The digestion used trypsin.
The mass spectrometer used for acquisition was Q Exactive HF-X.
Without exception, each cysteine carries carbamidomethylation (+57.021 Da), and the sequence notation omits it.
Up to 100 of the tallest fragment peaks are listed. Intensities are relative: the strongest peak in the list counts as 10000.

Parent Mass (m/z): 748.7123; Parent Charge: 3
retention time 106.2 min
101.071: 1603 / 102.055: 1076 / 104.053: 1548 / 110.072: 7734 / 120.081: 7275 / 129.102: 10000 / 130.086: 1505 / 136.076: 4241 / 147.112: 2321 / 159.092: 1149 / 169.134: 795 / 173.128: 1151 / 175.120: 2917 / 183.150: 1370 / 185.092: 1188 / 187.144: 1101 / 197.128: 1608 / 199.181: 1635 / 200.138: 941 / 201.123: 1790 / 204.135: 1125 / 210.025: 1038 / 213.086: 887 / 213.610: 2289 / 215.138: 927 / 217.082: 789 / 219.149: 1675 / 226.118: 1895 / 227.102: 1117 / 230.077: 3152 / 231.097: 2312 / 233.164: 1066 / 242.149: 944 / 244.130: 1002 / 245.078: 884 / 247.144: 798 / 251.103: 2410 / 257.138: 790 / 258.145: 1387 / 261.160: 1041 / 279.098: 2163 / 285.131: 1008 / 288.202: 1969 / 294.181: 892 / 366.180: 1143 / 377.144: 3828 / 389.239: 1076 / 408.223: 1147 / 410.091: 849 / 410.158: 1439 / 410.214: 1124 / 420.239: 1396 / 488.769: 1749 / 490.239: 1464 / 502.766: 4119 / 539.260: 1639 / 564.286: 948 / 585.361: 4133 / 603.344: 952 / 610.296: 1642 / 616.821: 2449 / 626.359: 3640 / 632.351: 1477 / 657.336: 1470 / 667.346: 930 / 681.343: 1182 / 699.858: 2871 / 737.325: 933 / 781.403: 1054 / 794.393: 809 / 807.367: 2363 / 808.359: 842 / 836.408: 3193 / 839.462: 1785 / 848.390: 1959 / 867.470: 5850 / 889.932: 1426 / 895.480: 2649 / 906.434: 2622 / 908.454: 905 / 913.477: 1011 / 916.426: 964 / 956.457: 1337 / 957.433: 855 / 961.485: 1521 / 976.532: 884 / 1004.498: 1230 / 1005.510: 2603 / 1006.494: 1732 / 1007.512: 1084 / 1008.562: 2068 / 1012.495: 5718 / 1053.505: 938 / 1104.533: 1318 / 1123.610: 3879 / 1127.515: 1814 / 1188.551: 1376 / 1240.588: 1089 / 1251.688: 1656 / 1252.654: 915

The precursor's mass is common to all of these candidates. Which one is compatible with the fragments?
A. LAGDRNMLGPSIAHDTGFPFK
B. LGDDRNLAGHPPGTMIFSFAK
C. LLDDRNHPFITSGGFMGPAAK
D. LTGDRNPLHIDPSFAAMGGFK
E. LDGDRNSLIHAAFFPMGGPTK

The answer is LTGDRNPLHIDPSFAAMGGFK, option D. Tally of matched b and y ions: 4 for A, 1 for B, 2 for C, 15 for D and 1 for E.

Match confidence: 99%
Assignments:
104.053	immonium M
110.072	immonium H
120.081	immonium F
129.102	y1-H2O
130.086	y1-NH3
147.112	y1
187.144	a2
197.128	b2-H2O
215.138	b2
294.181	y2
408.223	y4
502.766	b9 2+
539.260	y5
610.296	y6
616.821	b11 2+
657.336	b6
681.343	y7
699.858	b13-H2O 2+
794.393	y15 2+
867.470	b8
1006.494	y19-H2O 2+
1012.495	y10
1127.515	y11
1240.588	y12
Likely interfering peptide: VFKDLFYPVIEK, charge 2, m/z 749.42; its peaks: b2 247.144, y3 389.239, y5 585.361, b5 603.344, b7 913.477, y10 1251.688